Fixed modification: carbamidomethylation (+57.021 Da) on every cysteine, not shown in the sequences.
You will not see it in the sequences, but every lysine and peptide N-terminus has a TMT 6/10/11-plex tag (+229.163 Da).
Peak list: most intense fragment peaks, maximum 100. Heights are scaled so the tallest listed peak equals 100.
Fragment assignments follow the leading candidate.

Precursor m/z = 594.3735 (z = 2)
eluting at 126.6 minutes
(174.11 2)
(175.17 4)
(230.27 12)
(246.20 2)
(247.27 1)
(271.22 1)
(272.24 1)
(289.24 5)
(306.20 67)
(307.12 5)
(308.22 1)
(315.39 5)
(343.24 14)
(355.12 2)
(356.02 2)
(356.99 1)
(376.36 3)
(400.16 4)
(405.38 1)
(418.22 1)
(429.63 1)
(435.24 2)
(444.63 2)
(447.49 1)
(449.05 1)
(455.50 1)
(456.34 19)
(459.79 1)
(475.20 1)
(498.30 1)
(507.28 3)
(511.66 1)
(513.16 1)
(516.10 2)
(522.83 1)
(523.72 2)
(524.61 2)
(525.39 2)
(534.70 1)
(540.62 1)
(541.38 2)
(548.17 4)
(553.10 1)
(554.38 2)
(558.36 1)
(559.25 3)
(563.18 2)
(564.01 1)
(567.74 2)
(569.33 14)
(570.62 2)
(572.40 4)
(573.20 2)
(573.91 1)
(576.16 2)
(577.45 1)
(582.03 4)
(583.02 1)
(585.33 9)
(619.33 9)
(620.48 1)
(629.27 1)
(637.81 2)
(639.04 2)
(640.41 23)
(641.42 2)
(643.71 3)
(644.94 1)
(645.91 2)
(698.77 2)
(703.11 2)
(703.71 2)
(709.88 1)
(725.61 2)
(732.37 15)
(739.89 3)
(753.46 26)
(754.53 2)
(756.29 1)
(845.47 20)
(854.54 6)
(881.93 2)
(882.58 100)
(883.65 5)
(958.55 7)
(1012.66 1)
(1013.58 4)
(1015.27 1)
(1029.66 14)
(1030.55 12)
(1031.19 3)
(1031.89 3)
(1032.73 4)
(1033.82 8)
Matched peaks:
* 175.17 = y1
* 306.20 = y2
* 435.24 = y3
* 548.17 = y4
* 619.33 = y5
* 732.37 = y6
* 845.47 = y7
* 343.24 = b1
* 456.34 = b2
* 569.33 = b3
* 640.41 = b4
* 753.46 = b5
* 882.58 = b6
* 1013.58 = b7
* 315.39 = a1
* 854.54 = a6
* 585.33 = precursor-H2O^2
* 620.48 = y5 iso1
* 641.42 = b4 iso1
* 754.53 = b5 iso1
* 883.65 = b6 iso1
Proposed sequence: LLIAIEMR (firm)
Theoretical neutral mass: 1186.7311 Da
Precursor error: +1.2 ppm
Matched intensity: 66%
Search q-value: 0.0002
From protein: Inositol 5-phosphatase 1 (PAPYR_5966, A0ABQ8UG99)
Species: Paratrimastix pyriformis
Observed mass: 1186.732 Da

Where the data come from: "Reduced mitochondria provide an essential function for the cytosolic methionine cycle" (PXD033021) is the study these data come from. The sample was obtained from Paratrimastix pyriformis. Sample conditions: material: cells; tmt channels: differential centrifugation subcellular fractions (LOPIT). The digesting enzyme was trypsin. The fragmentation method was CID, and the measurements were made on Orbitrap Fusion. Low-resolution MS/MS; allow 0.5 m/z on fragment masses.